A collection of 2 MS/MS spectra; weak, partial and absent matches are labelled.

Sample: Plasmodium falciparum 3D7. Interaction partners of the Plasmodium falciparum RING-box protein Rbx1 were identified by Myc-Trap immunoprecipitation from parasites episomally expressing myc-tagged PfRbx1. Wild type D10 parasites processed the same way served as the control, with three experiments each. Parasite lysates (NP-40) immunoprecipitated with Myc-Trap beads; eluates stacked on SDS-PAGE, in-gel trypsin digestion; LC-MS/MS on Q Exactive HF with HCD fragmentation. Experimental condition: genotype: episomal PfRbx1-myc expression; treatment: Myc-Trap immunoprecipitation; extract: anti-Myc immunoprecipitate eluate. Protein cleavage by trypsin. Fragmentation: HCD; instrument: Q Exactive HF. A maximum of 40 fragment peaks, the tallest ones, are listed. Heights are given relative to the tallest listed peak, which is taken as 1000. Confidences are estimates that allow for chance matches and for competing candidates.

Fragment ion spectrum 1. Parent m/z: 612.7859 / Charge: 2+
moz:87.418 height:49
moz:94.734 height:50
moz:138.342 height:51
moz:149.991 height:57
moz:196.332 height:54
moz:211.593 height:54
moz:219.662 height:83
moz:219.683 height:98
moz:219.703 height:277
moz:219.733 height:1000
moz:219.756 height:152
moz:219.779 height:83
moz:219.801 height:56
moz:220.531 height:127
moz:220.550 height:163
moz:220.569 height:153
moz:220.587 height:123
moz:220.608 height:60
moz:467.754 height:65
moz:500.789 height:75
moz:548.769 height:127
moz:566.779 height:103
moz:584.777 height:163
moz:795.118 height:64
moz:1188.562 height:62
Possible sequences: no confident match
Precursor neutral mass: 1223.557 Da

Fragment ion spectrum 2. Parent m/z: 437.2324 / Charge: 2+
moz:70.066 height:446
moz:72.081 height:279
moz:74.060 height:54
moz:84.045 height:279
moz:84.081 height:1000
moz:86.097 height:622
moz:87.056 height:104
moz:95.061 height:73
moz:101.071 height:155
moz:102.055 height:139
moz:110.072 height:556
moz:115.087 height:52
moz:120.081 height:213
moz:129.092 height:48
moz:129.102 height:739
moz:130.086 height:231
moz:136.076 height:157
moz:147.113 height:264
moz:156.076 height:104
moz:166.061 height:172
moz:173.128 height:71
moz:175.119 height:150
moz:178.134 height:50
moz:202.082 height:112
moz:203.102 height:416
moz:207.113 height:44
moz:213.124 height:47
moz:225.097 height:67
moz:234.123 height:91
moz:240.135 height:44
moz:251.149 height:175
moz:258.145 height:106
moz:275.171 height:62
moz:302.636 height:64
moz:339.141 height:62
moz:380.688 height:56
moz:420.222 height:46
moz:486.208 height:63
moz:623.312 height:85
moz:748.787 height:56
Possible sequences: {"IHSNFQK": "65%"}
Precursor neutral mass: 872.450 Da
Peak annotations:
moz:70.066 height:446 ion:?
moz:72.081 height:279 ion:?
moz:74.060 height:54 ion:?
moz:84.045 height:279 ion:immonium Q-NH3
moz:84.081 height:1000 ion:immonium K-NH3
moz:86.097 height:622 ion:immonium L/I
moz:87.056 height:104 ion:immonium N
moz:95.061 height:73 ion:?
moz:101.071 height:155 ion:immonium Q
moz:102.055 height:139 ion:?
moz:110.072 height:556 ion:immonium H
moz:115.087 height:52 ion:?
moz:120.081 height:213 ion:immonium F
moz:129.092 height:48 ion:?
moz:129.102 height:739 ion:y1-H2O
moz:130.086 height:231 ion:y1-NH3
moz:136.076 height:157 ion:?
moz:147.113 height:264 ion:y1
moz:156.076 height:104 ion:?
moz:166.061 height:172 ion:?
moz:173.128 height:71 ion:?
moz:175.119 height:150 ion:?
moz:178.134 height:50 ion:?
moz:202.082 height:112 ion:?
moz:203.102 height:416 ion:?
moz:207.113 height:44 ion:?
moz:213.124 height:47 ion:?
moz:225.097 height:67 ion:?
moz:234.123 height:91 ion:?
moz:240.135 height:44 ion:?
moz:251.149 height:175 ion:b2
moz:258.145 height:106 ion:y2-NH3
moz:275.171 height:62 ion:y2
moz:302.636 height:64 ion:?
moz:339.141 height:62 ion:int HSN
moz:380.688 height:56 ion:y6++
moz:420.222 height:46 ion:?
moz:486.208 height:63 ion:int HSNF
moz:623.312 height:85 ion:y5
moz:748.787 height:56 ion:?